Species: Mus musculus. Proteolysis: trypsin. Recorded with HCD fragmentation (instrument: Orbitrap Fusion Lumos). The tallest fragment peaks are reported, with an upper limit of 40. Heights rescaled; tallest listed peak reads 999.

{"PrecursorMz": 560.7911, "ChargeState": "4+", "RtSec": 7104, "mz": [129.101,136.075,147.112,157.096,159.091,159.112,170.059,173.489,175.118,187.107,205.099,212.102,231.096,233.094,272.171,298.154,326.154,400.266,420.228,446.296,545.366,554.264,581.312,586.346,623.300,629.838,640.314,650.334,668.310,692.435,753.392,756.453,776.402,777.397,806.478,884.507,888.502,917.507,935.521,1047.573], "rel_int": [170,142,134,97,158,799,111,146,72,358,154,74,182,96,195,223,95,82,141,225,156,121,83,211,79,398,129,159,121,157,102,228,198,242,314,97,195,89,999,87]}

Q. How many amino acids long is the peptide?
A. Number of residues: 18.

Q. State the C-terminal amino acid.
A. Arginine (R)

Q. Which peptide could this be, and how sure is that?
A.
1. WKPPMIDNPNYQGIWKPR [99%]

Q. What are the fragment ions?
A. 136.075 immonium Y, 159.091 immonium W, 175.118 y_1, 272.171 y_2, 298.154 b_2-NH3, 326.154 int PPM, 400.266 y_3, 420.228 y_10+++, 554.264 int PPMID, 581.312 y_9++, 586.346 y_4, 623.300 b_5-NH3, 629.838 y_10++, 668.310 int PPMIDN, 756.453 y_6, 884.507 y_7, 1047.573 y_8